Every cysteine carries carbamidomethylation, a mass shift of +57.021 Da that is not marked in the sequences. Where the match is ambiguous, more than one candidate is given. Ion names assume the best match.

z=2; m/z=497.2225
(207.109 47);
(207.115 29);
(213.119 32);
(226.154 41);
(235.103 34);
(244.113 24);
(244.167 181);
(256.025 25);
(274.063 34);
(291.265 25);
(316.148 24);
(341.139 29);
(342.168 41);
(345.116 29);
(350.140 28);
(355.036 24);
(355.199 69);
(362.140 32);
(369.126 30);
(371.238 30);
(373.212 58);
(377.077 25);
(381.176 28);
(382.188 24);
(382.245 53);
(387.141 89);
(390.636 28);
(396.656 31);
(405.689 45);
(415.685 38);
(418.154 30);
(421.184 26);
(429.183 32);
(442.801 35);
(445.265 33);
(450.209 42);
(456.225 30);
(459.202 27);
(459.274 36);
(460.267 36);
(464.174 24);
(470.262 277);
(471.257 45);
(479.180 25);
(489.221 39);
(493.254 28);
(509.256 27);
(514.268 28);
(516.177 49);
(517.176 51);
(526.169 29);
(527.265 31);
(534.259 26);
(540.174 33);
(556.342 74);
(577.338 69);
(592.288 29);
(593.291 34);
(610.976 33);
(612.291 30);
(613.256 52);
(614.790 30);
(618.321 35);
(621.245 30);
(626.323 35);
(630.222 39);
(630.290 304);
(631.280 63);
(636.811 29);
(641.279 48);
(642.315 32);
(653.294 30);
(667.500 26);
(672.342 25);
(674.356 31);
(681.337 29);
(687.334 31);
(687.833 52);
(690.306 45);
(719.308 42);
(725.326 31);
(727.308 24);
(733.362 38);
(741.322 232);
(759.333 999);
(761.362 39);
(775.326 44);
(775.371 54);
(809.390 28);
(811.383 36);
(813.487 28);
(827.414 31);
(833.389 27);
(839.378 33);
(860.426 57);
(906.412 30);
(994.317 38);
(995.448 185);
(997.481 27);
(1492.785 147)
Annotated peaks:
y2 +PK	244.167
y3 +E	373.212
y4 +P	470.262
y5 +C	630.290
y6 +E	759.333
y7 +F	906.412
b5	621.245
y2-H2O	226.154
y3-H2O	355.199
y5-H2O	612.291
y5-NH3	613.256
y6-H2O	741.322
a2	207.115
internal-ECPE	516.177
Assignment: SFECPEPK
Est. probability: 0.99
Molecular formula: C43H64N10O15S | Monoisotopic mass: 992.4273 Da | Precursor mass error: +3.1 ppm | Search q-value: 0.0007 | Neutral mass: 992.430 Da | Order taken from the database: P7-K8

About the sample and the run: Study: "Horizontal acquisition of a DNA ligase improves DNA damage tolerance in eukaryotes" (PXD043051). Species: Adineta vaga. The sample: material: whole animal soluble protein extract. Proteins were subjected to digestion with trypsin. The peptides were measured on timsTOF Pro.